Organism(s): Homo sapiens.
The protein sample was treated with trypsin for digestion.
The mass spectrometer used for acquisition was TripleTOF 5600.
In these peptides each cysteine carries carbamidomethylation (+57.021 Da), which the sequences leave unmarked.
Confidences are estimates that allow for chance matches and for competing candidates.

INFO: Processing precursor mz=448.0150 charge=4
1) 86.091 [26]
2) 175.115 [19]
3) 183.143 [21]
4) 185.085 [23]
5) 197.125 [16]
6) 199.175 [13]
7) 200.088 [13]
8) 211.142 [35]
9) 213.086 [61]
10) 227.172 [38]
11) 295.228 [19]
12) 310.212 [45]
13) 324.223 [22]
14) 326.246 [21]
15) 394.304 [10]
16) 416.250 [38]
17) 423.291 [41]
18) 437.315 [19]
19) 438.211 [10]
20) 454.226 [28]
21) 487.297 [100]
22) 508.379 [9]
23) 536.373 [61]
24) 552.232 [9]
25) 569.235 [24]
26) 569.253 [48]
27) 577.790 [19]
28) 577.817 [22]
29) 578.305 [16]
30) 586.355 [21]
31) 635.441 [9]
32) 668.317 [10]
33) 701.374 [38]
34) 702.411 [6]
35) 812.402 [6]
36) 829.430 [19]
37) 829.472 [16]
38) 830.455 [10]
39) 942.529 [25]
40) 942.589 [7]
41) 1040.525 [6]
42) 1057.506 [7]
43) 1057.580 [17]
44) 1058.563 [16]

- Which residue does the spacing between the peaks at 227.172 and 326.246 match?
  The distance between the peaks is 99.074, which fits the residue mass of valine (V), 99.068.

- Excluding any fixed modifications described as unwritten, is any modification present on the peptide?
  No, there is none to report.

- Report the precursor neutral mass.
  1788.031 Da, from (m/z − 1.00728) × 4.

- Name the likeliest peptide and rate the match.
  1) LLVPLVPDLQDVAQLR (0.99)

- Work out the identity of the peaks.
  y4+ (487.30), b5+ (536.37), internal PDLQD (569.25), b4+ (423.29), y3+ (416.25), b2+ (227.17), y6+ (701.37), internal PDLQ (454.23), y8+ (942.53), y10++ (577.82), b3+ (326.25), y5+ (586.36), y1+ (175.12), y7+ (829.43), y9+ (1057.58), y15-H2O++ (829.47), a2+ (199.18), internal PDLQDV (668.32), a5+ (508.38), b6+ (635.44), b9-H2O+ (942.59), y7-NH3+ (812.40), y9-NH3+ (1040.53)

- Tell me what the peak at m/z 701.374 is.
  At m/z 701.374 the ion is y6+, which denotes the last 6 residues (DVAQLR), charge 1+.

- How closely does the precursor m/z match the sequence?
  Against the calculated m/z of 448.0200, the error is -11.2 ppm.

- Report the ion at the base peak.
  At m/z 487.297 the ion is y4+, which denotes the last 4 residues (AQLR), charge 1+.

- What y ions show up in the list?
  y1, y3, y4, y5, y6, y7, y8, y9 and y10.